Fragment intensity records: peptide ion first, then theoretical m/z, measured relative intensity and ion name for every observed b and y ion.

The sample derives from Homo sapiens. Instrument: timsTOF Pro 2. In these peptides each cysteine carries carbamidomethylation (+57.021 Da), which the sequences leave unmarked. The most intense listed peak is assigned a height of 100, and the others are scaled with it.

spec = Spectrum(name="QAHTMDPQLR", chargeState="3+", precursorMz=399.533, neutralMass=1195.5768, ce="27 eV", productMz=[288.20, 337.16, 391.17, 416.26, 438.21, 499.25, 513.31, 569.25, 628.34, 684.28, 759.38, 781.33, 860.43, 909.39], intensity=[29, 54, 31, 18, 21, 26, 100, 32, 33, 38, 28, 27, 39, 24], assignment=["y2", "b3", "b7 2+", "y3", "b4", "y8 2+", "y4", "b5", "y5", "b6", "y6", "b7", "y7", "b8"])

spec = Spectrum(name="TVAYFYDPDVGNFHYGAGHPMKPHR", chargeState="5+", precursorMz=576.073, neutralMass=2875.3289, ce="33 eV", productMz=[435.22, 537.33, 544.28, 582.29, 668.37, 765.42, 853.41, 902.48, 902.94, 1030.54, 1087.56], intensity=[45, 81, 65, 39, 28, 100, 42, 23, 53, 40, 28], assignment=["b4", "y4", "y10 2+", "b5", "y5", "y6", "y15 2+", "y7", "y16 2+", "y9", "y10"])

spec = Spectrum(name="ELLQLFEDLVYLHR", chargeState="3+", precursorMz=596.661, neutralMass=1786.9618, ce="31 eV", productMz=[294.67, 344.20, 356.22, 425.26, 522.78, 588.33, 596.31, 597.36, 652.85, 687.39, 716.88, 744.43, 773.42, 800.48, 915.50, 988.50, 1044.55, 1191.62, 1304.70], intensity=[38, 64, 39, 38, 98, 41, 67, 36, 100, 27, 31, 25, 30, 37, 24, 21, 15, 25, 22], assignment=["y4 2+", "y5 2+", "b3", "y3", "y8 2+", "y4", "y9 2+", "b5", "y10 2+", "y5", "y11 2+", "b6", "y12 2+", "y6", "y7", "b8", "y8", "y9", "y10"])

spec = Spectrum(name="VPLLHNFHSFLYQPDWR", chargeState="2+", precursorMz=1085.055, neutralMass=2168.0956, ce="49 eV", productMz=[361.20, 423.30, 560.36, 573.28, 674.40, 701.34, 821.47, 864.40, 958.53, 977.48, 1045.56, 1124.55, 1211.58, 1495.71, 1596.83], intensity=[100, 29, 33, 20, 35, 26, 10, 28, 19, 20, 12, 10, 30, 22, 28], assignment=["y2", "b4", "b5", "y4", "b6", "y5", "b7", "y6", "b8", "y7", "b9", "y8", "y9", "y11", "b13"])

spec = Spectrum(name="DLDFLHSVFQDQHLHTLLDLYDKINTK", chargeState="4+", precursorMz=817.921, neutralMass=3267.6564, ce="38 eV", productMz=[362.20, 441.24, 491.21, 497.78, 603.38, 604.30, 611.84, 668.38, 718.41, 723.34, 741.36, 881.47, 927.46, 967.46, 1138.06, 1317.61, 1445.67], intensity=[100, 64, 71, 85, 45, 58, 90, 93, 65, 36, 60, 27, 56, 75, 72, 27, 36], assignment=["y3", "y7 2+", "b4", "y8 2+", "y5", "b5", "y10 2+", "y11 2+", "y6", "b12 2+", "b6", "y7", "b8", "b16 2+", "b19 2+", "b11", "b12"])

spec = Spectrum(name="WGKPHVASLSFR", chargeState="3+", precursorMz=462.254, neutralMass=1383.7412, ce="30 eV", productMz=[372.20, 388.71, 409.22, 432.23, 458.75, 469.26, 507.28, 522.30, 571.33, 599.84, 605.82, 606.31, 609.34, 680.37, 779.44, 863.45, 916.50, 1013.55], intensity=[12, 15, 10, 13, 12, 9, 15, 14, 19, 8, 16, 8, 25, 100, 20, 12, 3, 7], assignment=["b3", "b7 2+", "y3", "b8 2+", "y8 2+", "b4", "y9 2+", "y4", "y10 2+", "y11 2+", "b11 2+", "b5", "y5", "y6", "y7", "b8", "y8", "y9"])

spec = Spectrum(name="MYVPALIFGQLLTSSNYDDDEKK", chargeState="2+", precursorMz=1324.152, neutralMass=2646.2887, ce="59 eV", productMz=[394.18, 491.23, 519.28, 562.27, 634.30, 675.35, 749.33, 788.44, 912.39, 935.51, 1113.47, 1120.59, 1200.50, 1233.67], intensity=[43, 100, 63, 28, 84, 90, 30, 55, 67, 37, 31, 38, 23, 50], assignment=["b3", "b4", "y4", "b5", "y5", "b6", "y6", "b7", "y7", "b8", "y9", "b10", "y10", "b11"])

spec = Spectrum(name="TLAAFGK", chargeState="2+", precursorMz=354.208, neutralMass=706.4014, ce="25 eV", productMz=[351.20, 357.21, 422.24, 493.28, 606.36], intensity=[66, 100, 70, 82, 49], assignment=["y3", "b4", "y4", "y5", "y6"])

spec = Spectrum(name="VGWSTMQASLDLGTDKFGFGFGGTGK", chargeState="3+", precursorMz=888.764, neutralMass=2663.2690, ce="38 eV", productMz=[343.18, 362.20, 419.22, 430.21, 531.26, 551.79, 566.29, 609.30, 623.31, 662.30, 688.34, 744.88, 770.38, 790.36, 802.39, 827.40, 858.93, 861.39, 902.45, 919.44, 937.97, 947.95, 974.47, 1002.00, 1061.51, 1067.52, 1118.04, 1161.56, 1176.54, 1217.59, 1254.60, 1259.59, 1283.11, 1375.66, 1488.75], intensity=[80, 36, 67, 96, 36, 63, 50, 71, 51, 44, 63, 57, 40, 70, 67, 35, 62, 40, 46, 54, 30, 32, 12, 92, 51, 96, 64, 100, 13, 18, 47, 27, 39, 26, 39], assignment=["b3", "y4", "y5", "b4", "b5", "y11 2+", "y6", "y12 2+", "y7", "b6", "y14 2+", "y15 2+", "y8", "b7", "y16 2+", "y9", "y17 2+", "b8", "y18 2+", "b17 2+", "y19 2+", "b18 2+", "y10", "y20 2+", "b10", "y21 2+", "y22 2+", "y23 2+", "b11", "y12", "y24 2+", "b25 2+", "y25 2+", "y14", "y15"])

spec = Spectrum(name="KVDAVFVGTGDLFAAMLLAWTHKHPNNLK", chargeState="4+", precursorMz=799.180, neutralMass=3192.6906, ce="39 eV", productMz=[343.20, 361.70, 374.24, 380.22, 414.23, 459.26, 488.28, 494.28, 513.30, 544.80, 545.28, 585.34, 601.82, 637.84, 660.37, 673.36, 675.36, 710.88, 722.39, 729.90, 746.40, 759.44, 786.44, 811.92, 816.46, 850.49, 851.96, 887.48, 917.51, 923.00, 925.00, 974.53, 987.55, 996.54, 1053.08, 1053.56, 1088.60, 1089.56, 1110.59, 1139.10, 1189.63, 1202.64, 1218.14, 1274.68, 1345.71, 1349.71, 1390.74, 1420.75, 1458.80], intensity=[21, 18, 13, 22, 10, 33, 15, 32, 70, 32, 23, 24, 29, 10, 56, 24, 25, 22, 33, 47, 22, 78, 64, 22, 64, 13, 38, 69, 27, 33, 19, 22, 16, 100, 31, 21, 7, 23, 25, 22, 11, 50, 2, 21, 26, 7, 5, 11, 6], assignment=["b3", "y6 2+", "y3", "b7 2+", "b4", "b9 2+", "y4", "y8 2+", "b5", "y9 2+", "b11 2+", "y5", "b12 2+", "y10 2+", "b6", "y11 2+", "b13 2+", "b14 2+", "y6", "y12 2+", "b15 2+", "b7", "y13 2+", "b16 2+", "b8", "y7", "y14 2+", "y15 2+", "b9", "y16 2+", "b18 2+", "b10", "y8", "y17 2+", "y18 2+", "b20 2+", "y9", "b11", "y19 2+", "y20 2+", "y21 2+", "b12", "y22 2+", "y10", "y11", "b13", "y25 2+", "b14", "y12"])

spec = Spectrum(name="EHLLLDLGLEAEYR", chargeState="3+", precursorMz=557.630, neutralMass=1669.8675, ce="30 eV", productMz=[267.11, 338.18, 380.19, 467.22, 493.28, 538.26, 606.36, 667.30, 721.39, 780.39, 834.47, 837.41, 891.49, 1004.58], intensity=[32, 100, 43, 63, 95, 58, 14, 62, 56, 34, 29, 24, 31, 27], assignment=["b2", "y2", "b3", "y3", "b4", "y4", "b5", "y5", "b6", "y6", "b7", "y7", "b8", "b9"])

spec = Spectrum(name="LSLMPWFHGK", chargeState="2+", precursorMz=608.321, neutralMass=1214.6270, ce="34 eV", productMz=[314.21, 341.19, 445.25, 488.26, 542.30, 674.34, 771.39, 875.45, 902.43, 1012.51, 1015.52, 1102.55], intensity=[43, 27, 18, 34, 54, 28, 100, 25, 44, 25, 53, 20], assignment=["b3", "y3", "b4", "y4", "b5", "y5", "y6", "b7", "y7", "b8", "y8", "y9"])

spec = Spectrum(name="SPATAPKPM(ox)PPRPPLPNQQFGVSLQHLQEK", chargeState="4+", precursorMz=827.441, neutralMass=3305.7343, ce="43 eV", productMz=[357.18, 428.21, 569.81, 624.33, 654.36, 777.93, 782.42, 883.47, 947.50, 982.53, 1085.07, 1138.62], intensity=[39, 47, 85, 51, 100, 40, 48, 97, 79, 74, 40, 38], assignment=["b4", "b5", "y10 2+", "b12 2+", "y5", "b15 2+", "y6", "b17 2+", "b18 2+", "y8", "b20 2+", "y10"])